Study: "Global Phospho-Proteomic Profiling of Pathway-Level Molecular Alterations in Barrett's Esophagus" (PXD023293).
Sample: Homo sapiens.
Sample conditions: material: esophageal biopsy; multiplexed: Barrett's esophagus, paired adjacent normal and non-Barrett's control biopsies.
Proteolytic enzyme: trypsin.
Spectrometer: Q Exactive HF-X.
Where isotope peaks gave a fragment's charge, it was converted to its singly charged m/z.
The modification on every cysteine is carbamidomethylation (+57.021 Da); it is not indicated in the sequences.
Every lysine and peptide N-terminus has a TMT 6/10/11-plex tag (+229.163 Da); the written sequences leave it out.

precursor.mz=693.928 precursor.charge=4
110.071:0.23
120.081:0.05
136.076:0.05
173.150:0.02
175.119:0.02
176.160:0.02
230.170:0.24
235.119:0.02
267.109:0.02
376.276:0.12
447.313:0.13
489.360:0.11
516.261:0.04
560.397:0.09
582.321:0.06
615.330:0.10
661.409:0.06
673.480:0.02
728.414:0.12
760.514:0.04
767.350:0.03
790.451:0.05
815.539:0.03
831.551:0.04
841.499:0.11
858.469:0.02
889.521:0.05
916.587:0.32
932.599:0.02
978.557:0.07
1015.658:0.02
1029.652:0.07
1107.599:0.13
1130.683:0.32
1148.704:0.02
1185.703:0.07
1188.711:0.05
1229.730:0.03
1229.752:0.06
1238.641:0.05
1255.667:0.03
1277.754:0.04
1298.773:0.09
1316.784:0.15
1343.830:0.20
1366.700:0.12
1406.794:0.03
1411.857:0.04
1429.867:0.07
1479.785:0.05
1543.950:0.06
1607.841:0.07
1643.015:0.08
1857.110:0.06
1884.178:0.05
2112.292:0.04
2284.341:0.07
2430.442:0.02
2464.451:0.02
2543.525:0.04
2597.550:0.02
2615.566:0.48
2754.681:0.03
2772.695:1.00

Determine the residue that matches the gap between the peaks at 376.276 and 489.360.
The distance between the peaks is 113.084, which fits the residue mass of leucine or isoleucine (L/I), 113.084.

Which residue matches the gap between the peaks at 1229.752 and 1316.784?
The spacing comes out at 87.032. That corresponds to serine (S), residue mass 87.032.

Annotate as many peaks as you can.
230.170 tag ion | 376.276 y1 | 489.360 y2 | 661.409 y4 | 790.451 y5 | 889.521 y6 | 916.587 b4 | 1015.658 b5 | 1130.683 b6 | 1229.752 b7 | 1298.773 b8-H2O | 1316.784 b8 | 1343.830 y8 | 1411.857 b9-H2O | 1429.867 b9 | 1543.950 y10 | 1643.015 y11 | 1857.110 y13 | 1884.178 b11 | 2112.292 b13 | 2284.341 b15 | 2430.442 y16 | 2772.695 precursor

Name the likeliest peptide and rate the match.
LKTDVDVSLPKVEGDLK (confidence 99%)